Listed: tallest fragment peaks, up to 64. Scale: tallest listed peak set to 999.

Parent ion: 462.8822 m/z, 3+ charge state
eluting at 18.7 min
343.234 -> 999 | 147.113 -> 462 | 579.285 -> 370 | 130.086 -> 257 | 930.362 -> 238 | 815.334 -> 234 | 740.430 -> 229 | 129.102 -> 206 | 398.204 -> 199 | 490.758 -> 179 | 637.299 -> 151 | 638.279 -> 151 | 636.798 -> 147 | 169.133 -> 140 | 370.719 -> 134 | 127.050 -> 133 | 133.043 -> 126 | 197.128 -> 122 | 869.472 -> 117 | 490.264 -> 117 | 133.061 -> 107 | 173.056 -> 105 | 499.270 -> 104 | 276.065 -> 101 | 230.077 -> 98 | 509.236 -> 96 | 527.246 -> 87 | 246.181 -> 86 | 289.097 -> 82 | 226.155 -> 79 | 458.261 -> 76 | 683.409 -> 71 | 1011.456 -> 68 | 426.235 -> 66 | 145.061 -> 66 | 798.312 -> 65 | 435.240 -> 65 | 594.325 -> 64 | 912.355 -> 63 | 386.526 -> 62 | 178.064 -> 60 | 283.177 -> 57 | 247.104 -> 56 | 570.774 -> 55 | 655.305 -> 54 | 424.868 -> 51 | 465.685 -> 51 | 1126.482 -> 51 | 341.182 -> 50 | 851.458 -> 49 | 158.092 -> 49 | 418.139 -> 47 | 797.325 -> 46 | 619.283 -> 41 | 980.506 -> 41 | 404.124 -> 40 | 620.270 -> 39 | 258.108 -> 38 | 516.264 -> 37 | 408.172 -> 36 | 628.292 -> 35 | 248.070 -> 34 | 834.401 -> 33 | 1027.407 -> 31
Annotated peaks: 147.113: y1, 246.181: y2, 343.234: y3, 458.261: y4, 683.409: y6, 740.430: y7, 370.719: y7^2+, 869.472: y8, 435.240: y8^2+, 499.270: y9^2+, 579.285: y10^2+, 386.526: y10^3+, 636.798: y11^2+, 424.868: y11^3+, 230.077: b3, 129.102: y1-H2O, 130.086: y1-NH3, 851.458: y8-H2O, 426.235: y8-H2O^2+, 980.506: y9-NH3, 490.264: y9-H2O^2+, 490.758: y9-NH3^2+, 570.774: y10-NH3^2+, 912.355: b9-NH3, 145.061: int GD-CO, 169.133: int PV-CO, 173.056: int GD, 197.128: int PV, 226.155: int PK, 248.070: int DC[+57.0215]-CO, 258.108: int QE, 276.065: int DC[+57.0215], 283.177: int GPK, 289.097: int C[+57.0215]Q, 341.182: int PKD, 398.204: int GPKD, 404.124: int DC[+57.0215]Q, 418.139: int C[+57.0215]QE, 133.043: imm. C(cam), 637.299: y11^2+ iso1
Candidate: GGDC[+57.0215]QEGPKDPVK - 99%
Modified residues: carbamidomethylation on C4
Precursor mass error: +0.2 ppm
Explained intensity: 75%
Bond coverage: 10 of 12
Observed mass: 1385.625 Da
Stretches of unproven order: P8-K9

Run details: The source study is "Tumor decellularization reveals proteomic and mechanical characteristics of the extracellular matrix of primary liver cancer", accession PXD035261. Organism: Homo sapiens. Proteins were subjected to digestion with trypsin. Spectra from Orbitrap Fusion Lumos, fragmentation method HCD.